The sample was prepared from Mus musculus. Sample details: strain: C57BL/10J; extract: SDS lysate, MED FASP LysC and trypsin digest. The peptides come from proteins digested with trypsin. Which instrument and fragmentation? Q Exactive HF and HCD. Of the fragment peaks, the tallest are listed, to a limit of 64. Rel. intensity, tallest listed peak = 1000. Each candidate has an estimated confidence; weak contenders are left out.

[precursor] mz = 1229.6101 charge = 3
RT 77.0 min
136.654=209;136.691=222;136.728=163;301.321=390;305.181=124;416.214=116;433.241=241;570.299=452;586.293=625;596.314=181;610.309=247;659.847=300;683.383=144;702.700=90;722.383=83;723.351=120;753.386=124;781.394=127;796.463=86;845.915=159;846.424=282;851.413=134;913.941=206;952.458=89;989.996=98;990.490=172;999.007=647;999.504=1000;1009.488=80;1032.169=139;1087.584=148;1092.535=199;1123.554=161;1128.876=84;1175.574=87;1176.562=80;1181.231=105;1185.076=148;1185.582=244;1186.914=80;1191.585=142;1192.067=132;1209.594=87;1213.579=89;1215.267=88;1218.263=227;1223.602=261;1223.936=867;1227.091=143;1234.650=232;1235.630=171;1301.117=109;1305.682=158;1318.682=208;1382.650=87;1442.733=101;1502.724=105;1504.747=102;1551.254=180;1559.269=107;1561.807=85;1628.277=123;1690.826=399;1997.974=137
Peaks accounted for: 305.181 y3, 416.214 y4-NH3, 433.241 y4, 570.299 y5, 586.293 b6, 610.309 b12++, 659.847 b13++, 683.383 y6, 723.351 b7, 781.394 b15++, 796.463 y7, 845.915 b16++, 846.424 b16++ isotope, 851.413 b8, 913.941 b18-H2O++, 952.458 b9, 989.996 y18-H2O++, 990.490 y18-NH3++, 999.007 y18++, 999.504 y18++ isotope, 1009.488 b10, 1087.584 y9, 1176.562 y21-NH3++, 1185.076 y21++, 1185.582 y21++ isotope, 1191.585 b23++, 1223.602 parent-H2O+++, 1223.936 parent-NH3+++, 1227.091 b24++, 1234.650 y10, 1305.682 y11, 1318.682 b13, 1442.733 y12, 1502.724 b28++, 1504.747 b14, 1551.254 y28++, 1559.269 b29++, 1561.807 b15, 1690.826 b16
Ranked matches:
#1 SGARVDHQTGPIVWGEPGTNGQHAFYQLIHQGTK (99%)
PTMs: none; Theoretical neutral mass: 3685.8138 Da; Precursor error: -1.5 ppm; Matched intensity: 72%; Bonds covered: 19 of 33; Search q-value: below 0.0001; Source protein: Glucose-6-phosphate isomerase (Gpi, P06745); Protein positions: 367-400; Protein's organism: Mus musculus